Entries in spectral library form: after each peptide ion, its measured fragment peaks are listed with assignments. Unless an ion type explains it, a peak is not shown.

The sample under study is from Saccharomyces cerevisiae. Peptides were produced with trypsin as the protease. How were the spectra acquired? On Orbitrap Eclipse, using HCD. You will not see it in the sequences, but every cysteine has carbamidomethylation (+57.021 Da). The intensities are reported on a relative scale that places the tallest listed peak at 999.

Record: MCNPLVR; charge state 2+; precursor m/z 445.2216
175.12;233 = y1
242.67;64 = y4^2
264.08;100 = a2
275.08;121 = int. CN
292.08;246 = b2
467.30;73 = y4-NH3
484.32;908 = y4
581.34;66 = y5-NH3
598.37;999 = y5
741.37;66 = y6-NH3
758.40;700 = y6
Confidence: 0.99

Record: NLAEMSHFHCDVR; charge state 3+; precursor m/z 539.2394
175.12;125 = y1
200.14;870 = a2
201.09;77 = int. AE
211.11;51 = b2-NH3
228.13;224 = b2
233.09;65 = int. EM-CO
261.09;120 = int. EM
274.19;926 = y2
299.17;73 = b3
485.72;125 = y7^2
529.24;205 = y8^2
549.24;144 = y4
594.75;214 = y9^2
650.27;169 = y10-H2O^2
659.28;264 = y10^2
686.30;377 = y5
694.79;999 = y11^2
751.34;71 = y12^2
833.37;295 = y6
970.43;121 = y7
1057.46;97 = y8
1188.50;33 = y9
Confidence: 0.99

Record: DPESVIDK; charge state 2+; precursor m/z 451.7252
185.09;591 = a2
213.08;220 = b2
262.14;620 = y2
375.22;456 = y3
394.22;999 = y7^2
561.32;762 = y5
672.36;314 = y6-H2O
690.37;861 = y6
787.42;253 = y7
Confidence: 0.98